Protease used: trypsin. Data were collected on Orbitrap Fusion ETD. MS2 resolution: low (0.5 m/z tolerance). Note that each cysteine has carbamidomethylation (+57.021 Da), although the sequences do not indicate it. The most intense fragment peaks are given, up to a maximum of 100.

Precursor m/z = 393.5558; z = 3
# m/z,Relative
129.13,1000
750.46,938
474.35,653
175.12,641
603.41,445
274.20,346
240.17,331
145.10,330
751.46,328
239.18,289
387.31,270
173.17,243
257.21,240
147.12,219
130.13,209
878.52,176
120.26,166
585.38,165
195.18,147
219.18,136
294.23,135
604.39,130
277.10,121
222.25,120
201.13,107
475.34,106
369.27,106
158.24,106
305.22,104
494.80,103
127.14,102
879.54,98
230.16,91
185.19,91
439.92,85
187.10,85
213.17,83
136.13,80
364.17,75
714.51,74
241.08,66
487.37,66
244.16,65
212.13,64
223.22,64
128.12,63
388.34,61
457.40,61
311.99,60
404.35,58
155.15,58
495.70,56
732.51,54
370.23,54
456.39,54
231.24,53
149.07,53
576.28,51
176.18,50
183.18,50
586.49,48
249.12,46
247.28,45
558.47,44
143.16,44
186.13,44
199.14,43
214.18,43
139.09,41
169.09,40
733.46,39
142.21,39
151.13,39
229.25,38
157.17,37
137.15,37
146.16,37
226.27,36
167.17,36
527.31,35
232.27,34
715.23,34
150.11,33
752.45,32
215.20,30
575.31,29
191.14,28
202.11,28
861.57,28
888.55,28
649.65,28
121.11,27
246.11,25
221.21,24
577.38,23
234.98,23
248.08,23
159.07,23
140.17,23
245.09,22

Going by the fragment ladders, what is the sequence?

From precursor m/z 393.5558 and charge 3+, the neutral mass comes to 1177.646 Da.

Reading from the C-terminal end, the y series starts at water plus a proton (19.018):
y1 175.12: +156.10 = R
y2 274.20: +99.08 = V
y3 387.31: +113.11 = L/I
y4 474.35: +87.04 = S
y5 603.41: +129.06 = E
y6 750.46: +147.05 = F
y7 878.52: +128.06 = K/Q
MH+ exceeds the last y ion by 300.13, corresponding to possibly H + Y, or N + W (order not shown)

b ladder, read from the N-terminal end, beginning with a proton (1.007):
b2 173.17: +172.16 = possibly A + T, or D + G (order not shown)
b? 576.28: +403.11 = residues not identified by this step

b 173.17 plus y 878.52 differs from the neutral mass plus two protons by 127.97 = K/Q

So far the sequence reads {172.16}(K/Q)(K/Q)FESLVR, with masses in place of the unread parts. Each L may be isoleucine.

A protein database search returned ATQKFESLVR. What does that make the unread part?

AT accounts for the 172.16 gap (calc. 172.085).
Its calculated mass is 1177.646 Da, and the precursor gives 1177.646.

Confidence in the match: very strong, 99%
Ion assignments:
imm(F)	120.26
a2	145.10
b2-H2O	155.15
y1-H2O	157.17
b2	173.17
y1	175.12
y2-NH3	257.21
y2	274.20
y3-H2O	369.27
y3	387.31
y3 isotope	388.34
y7++	439.92
y4	474.35
y4 isotope	475.34
b5	576.28
b5 isotope	577.38
y5-H2O	585.38
y5-H2O isotope	586.49
y5	603.41
y5 isotope	604.39
y6	750.46
y6 isotope	751.46
y7	878.52
y7 isotope	879.54